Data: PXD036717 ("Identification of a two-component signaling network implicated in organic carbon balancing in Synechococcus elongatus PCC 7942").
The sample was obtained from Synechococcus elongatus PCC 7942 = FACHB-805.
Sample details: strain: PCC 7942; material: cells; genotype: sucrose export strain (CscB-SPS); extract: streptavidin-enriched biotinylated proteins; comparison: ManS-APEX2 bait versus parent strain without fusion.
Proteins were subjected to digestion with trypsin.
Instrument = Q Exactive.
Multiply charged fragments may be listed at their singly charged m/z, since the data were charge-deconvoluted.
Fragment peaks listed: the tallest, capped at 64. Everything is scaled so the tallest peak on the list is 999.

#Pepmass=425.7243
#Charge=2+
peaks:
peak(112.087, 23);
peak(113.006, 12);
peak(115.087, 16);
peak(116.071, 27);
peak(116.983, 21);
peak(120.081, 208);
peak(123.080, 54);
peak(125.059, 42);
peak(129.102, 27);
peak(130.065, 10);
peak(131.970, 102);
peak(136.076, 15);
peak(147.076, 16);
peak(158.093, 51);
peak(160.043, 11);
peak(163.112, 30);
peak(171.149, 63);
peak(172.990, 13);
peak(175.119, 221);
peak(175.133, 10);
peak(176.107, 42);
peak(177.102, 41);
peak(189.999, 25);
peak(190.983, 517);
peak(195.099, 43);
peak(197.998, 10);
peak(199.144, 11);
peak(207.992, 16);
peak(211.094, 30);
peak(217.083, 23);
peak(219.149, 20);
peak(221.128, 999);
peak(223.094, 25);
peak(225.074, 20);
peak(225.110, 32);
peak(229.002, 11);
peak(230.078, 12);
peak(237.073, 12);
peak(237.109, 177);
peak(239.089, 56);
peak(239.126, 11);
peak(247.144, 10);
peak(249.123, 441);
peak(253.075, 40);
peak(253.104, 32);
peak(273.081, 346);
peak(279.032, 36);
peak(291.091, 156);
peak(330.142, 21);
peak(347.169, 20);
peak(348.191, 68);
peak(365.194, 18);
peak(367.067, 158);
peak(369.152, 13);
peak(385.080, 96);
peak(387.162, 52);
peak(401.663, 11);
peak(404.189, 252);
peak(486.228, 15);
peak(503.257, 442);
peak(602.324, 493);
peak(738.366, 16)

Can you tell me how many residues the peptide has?
It contains 8 residues.

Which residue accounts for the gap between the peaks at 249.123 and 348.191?
The gap is 99.068, which matches valine (V), residue mass 99.068.

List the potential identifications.
TFVVGGDR, probability 0.99

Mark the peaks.
112.09: imm R-NH3
120.08: imm F
158.09: y1-NH3
171.15: internal VV-CO
175.12: y1
199.14: internal VV
219.15: internal FV-CO
221.13: a2
230.08: internal GGD
247.14: internal FV
249.12: b2
330.14: y3-NH3
347.17: y3
348.19: b3
387.16: y4-NH3
404.19: y4
486.23: y5-NH3
503.26: y5
602.32: y6